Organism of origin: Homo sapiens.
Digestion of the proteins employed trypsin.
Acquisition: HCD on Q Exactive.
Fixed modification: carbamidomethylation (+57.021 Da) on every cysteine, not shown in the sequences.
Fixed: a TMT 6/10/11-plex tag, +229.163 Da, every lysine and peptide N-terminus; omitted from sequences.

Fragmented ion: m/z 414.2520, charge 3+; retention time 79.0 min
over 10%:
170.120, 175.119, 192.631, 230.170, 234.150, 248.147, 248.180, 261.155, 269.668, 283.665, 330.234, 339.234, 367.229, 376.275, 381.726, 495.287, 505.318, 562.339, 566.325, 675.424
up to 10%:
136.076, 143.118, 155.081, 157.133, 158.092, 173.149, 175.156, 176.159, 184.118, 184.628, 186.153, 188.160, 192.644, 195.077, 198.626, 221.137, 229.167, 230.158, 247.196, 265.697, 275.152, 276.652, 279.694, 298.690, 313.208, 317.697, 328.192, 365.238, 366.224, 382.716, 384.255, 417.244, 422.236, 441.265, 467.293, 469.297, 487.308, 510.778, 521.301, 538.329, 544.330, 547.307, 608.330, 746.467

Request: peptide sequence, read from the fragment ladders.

Converting the precursor at m/z 414.2520 (3+) to neutral mass gives 1239.734 Da.

y ladder, starting at 19.018 for water plus a proton, read from the C-terminus:
y1 376.275: +357.257 = K(+229.16)
y2 505.318: +129.043 = E
y3 562.339: +57.021 = G
y4 675.424: +113.085 = L/I
y5 746.467: +71.043 = A
Last y ion to whole peptide (MH+): 494.27 = tentatively H + Q, after taking off the terminal +229.16, order unknown

Series: b; read from: N-terminus; start: a proton (1.007):
b1 367.229: +366.222 = H with the terminal +229.16
b2 495.287: +128.058 = Q
b3 566.325: +71.038 = A

This spectrum was matched to HQAIGEK, which has a computed mass of 1239.734 Da. Telling L from I takes more than these masses.

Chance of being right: 0.99
Fragment ions: 184.12: b1(2+), 230.17: tag ion, 248.15: b2(2+), 275.15: b3-NH3(2+), 283.67: b3(2+), 339.23: a1, 367.23: b1, 376.28: y1, 467.29: a2, 487.31: y2-H2O, 495.29: b2, 505.32: y2, 538.33: a3, 544.33: y3-H2O, 562.34: y3, 566.33: b3, 675.42: y4, 746.47: y5